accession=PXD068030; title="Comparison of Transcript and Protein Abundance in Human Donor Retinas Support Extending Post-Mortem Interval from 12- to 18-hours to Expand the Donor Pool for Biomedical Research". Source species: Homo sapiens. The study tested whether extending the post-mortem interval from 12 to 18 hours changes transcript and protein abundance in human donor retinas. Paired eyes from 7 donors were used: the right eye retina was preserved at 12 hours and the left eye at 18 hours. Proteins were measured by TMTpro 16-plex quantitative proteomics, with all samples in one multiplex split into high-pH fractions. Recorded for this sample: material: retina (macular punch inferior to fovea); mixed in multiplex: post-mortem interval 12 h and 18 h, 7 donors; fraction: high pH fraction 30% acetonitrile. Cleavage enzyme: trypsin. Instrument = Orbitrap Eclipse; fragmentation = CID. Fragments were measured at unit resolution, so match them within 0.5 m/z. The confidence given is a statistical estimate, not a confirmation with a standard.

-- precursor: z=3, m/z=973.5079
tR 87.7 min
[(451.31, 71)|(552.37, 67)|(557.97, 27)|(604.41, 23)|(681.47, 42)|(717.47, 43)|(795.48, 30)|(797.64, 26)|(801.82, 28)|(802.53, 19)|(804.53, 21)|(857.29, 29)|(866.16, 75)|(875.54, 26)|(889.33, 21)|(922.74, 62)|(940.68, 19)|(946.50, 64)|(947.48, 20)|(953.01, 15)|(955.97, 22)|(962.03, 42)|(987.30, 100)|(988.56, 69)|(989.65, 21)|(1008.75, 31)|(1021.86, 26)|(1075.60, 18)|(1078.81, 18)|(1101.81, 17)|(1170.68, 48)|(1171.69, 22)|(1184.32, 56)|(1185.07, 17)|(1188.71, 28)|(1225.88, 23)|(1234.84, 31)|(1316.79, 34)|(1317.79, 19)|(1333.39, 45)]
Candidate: [+304.2071]-DALLSALSIQNYHLEC[+47.9847]NETK[+304.2071]
Est. probability: 90%
Intensity explained: 75%
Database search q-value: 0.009
Protein: Spectrin beta chain, non-erythrocytic 1 (SPTBN1, Q01082)
Taxon: Homo sapiens
Neutral mass: 2917.502 Da
Peak assignments:
  451.31 y1
  552.37 y2
  604.41 b3
  681.47 y3
  717.47 b4
  795.48 y4
  797.64 b12^2
  801.82 y10^2
  804.53 b5
  866.16 b13^2 or y11^2
  875.54 b6
  922.74 b14^2 or y12^2
  946.50 y5
  947.48 y5+i
  987.30 b15^2
  988.56 b7
  989.65 b7+i
  1075.60 y6 or b8
  1101.81 y16^2
  1170.68 b9-H2O
  1171.69 b9-H2O+i
  1184.32 b18^2
  1188.71 b9
  1234.84 b19^2
  1316.79 b10
  1317.79 b10+i